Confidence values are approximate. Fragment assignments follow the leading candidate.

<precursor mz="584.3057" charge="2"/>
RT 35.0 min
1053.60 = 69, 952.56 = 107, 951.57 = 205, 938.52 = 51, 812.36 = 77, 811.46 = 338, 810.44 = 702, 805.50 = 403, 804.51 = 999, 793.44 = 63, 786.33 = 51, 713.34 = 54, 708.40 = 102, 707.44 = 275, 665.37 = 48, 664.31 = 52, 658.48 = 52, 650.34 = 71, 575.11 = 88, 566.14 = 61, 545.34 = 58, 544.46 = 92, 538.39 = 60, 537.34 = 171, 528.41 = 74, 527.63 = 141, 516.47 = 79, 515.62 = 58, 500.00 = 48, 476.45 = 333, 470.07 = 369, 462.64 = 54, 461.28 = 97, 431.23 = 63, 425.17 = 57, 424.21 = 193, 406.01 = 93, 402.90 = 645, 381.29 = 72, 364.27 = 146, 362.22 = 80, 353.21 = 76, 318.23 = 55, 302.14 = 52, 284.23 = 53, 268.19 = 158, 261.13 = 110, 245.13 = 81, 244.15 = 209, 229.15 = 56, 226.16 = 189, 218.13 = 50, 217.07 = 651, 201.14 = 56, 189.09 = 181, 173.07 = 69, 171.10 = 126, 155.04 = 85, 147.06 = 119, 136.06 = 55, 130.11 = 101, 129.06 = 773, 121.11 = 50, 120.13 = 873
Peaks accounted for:
ion	m/z
y_1+	147.06
y_2+	261.13
y_3+	424.21
y_4+	537.34
y_5+	650.34
y_6+	707.44
y_7+	804.51
y_7++	402.90
y_8+	951.57
y_8++	476.45
b_2+	217.07
b_3+	364.27
b_4+	461.28
y_1-H2O+	129.06
y_2-NH3+	244.15
a_2+	189.09
F immonium	120.13
Y immonium	136.06
y_3+ isotope	425.17
y_4+ isotope	538.39
y_6+ isotope	708.40
y_7+ isotope	805.50
y_8+ isotope	952.56
Match: TDFPGIIYNK - 0.99
Mods: none
Calculated mass: 1166.5972 Da
Error: -0.3 ppm
Explained intensity: 62%
Bond coverage: 8 of 9
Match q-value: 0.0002
Source protein: Cell wall hydrolase/autolysin (Ccel_1350, B8I1A6)
Residues: 60-69
Taxon: Ruminiclostridium cellulolyticum
Residues whose order the peaks leave open: T1-D2

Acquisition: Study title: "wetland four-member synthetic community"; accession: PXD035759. Recorded for this sample: organism: Ruminiclostridium cellulolyticum + Desulfovibrio vulgaris + Methanospirillum hungatei + Methanosaeta concilii; strain: H10 + Hildenborough + JF-1 + GP6; material: cells (quad-culture cell pellet); medium: modified VM medium with 10 g/L cellulose. Digestion protease: trypsin. Fragmentation: HCD; instrument: LTQ Orbitrap Elite. Expect fragment mass errors of up to 0.5 m/z.